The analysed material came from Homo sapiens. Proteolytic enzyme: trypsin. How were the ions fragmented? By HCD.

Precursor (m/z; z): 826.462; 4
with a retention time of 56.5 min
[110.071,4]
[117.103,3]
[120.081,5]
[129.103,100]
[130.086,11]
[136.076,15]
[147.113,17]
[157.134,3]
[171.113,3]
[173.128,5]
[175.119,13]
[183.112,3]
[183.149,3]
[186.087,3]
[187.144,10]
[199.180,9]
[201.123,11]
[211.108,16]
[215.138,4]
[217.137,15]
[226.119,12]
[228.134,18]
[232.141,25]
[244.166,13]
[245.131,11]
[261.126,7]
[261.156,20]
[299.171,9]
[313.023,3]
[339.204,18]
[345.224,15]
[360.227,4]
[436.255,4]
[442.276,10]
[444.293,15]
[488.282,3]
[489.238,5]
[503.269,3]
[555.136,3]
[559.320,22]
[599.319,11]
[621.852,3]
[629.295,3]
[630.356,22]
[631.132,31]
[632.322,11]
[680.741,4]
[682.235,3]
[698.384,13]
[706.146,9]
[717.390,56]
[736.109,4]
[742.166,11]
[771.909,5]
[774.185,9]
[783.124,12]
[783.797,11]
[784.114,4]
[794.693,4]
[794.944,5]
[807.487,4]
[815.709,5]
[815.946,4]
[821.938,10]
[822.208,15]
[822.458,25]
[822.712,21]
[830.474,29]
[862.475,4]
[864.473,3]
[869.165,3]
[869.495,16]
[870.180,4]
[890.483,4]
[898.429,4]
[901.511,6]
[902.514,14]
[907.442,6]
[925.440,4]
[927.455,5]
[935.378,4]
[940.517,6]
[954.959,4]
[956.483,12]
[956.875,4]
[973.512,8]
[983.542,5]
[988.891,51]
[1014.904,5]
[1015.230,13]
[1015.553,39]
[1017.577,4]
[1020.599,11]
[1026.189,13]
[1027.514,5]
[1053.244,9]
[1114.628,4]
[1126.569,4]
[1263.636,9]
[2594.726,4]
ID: [-17.0265]-QVKPYVEEGLHPQIIIRAFRTATQLAVNK
Confidence: good
Modified residues: cyclisation to pyroglutamate on the N-terminus
Molecular formula: C151H244N42O41
Theoretical neutral mass: 3301.8299 Da
Protein match: T-complex protein 1 subunit eta (CCT7, Q99832)
Position in protein: 107-135
Organism: Homo sapiens
Neutral mass: 3301.819 Da
Residues the ladder does not order: Q1-V2, G9-L10, P12-A26
Fragment ions: immonium H = 110.071, immonium F = 120.081, y1-H2O = 129.103, y1-NH3 = 130.086, immonium Y = 136.076, y1 = 147.113, a2 = 183.112, b2 = 211.108, y2 = 261.156, b3 = 339.204, y3 = 360.227, b4 = 436.255, b5 = 599.319, b11++ = 632.322, y18+++ = 680.741, b6 = 698.384, y21+++ = 783.124, p-NH3++++ = 822.208, p-NH3++++ isotope = 822.458, p-NH3++++ 2nd isotope = 822.712, y23+++ = 869.165, b8 = 956.483, b17-H2O++ = 983.542, y26+++ = 988.891, b27+++ = 1014.904, b27+++ isotope = 1015.230, y18++ = 1020.599, b10 = 1126.569, b11 = 1263.636